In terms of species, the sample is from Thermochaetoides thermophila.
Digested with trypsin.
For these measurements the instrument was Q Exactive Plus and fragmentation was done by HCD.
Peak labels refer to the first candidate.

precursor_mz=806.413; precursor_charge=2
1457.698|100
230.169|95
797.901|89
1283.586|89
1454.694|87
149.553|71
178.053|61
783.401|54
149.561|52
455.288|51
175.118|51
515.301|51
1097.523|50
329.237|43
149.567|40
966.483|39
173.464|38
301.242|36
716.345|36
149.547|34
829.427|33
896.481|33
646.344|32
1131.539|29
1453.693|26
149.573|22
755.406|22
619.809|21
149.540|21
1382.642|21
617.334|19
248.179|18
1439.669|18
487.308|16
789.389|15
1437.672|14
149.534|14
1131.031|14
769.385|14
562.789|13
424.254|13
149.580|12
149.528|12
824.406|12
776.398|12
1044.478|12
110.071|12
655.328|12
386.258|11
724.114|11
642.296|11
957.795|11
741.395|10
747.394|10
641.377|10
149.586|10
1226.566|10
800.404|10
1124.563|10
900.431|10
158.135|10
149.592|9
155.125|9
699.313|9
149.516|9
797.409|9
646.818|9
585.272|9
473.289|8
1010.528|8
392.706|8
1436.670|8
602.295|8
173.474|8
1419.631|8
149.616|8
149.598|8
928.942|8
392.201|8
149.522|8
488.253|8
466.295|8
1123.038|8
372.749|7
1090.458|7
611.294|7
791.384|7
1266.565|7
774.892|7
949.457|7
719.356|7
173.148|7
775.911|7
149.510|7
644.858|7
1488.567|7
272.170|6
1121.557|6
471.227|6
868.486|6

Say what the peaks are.
175.118 [y1], 488.253 [y4], 602.295 [y5], 716.345 [y6], 829.427 [y7], 966.483 [y8], 1097.523 [y9], 1226.566 [y10], 1283.586 [y11], 642.296 [y11²⁺], 329.237 [b1], 386.258 [b2], 515.301 [b3], 646.344 [b4], 783.401 [b5], 896.481 [b6], 1010.528 [b7], 1124.563 [b8], 562.789 [b8²⁺], 619.809 [b9²⁺], 655.328 [b10²⁺], 719.356 [b11²⁺], 471.227 [y4-NH3], 585.272 [y5-NH3], 699.313 [y6-NH3], 949.457 [y8-NH3], 1266.565 [y11-NH3], 611.294 [b9-NH3²⁺], 646.818 [b10-NH3²⁺], 301.242 [a1], 487.308 [a3], 755.406 [a5], 868.486 [a6], 797.409 [prec-H2O²⁺], 797.901 [prec-NH3²⁺], 110.071 [H immonium], 230.169 [cleaved tag]

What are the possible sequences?
[+229.1629]-VGEMHINNNAQR, 99%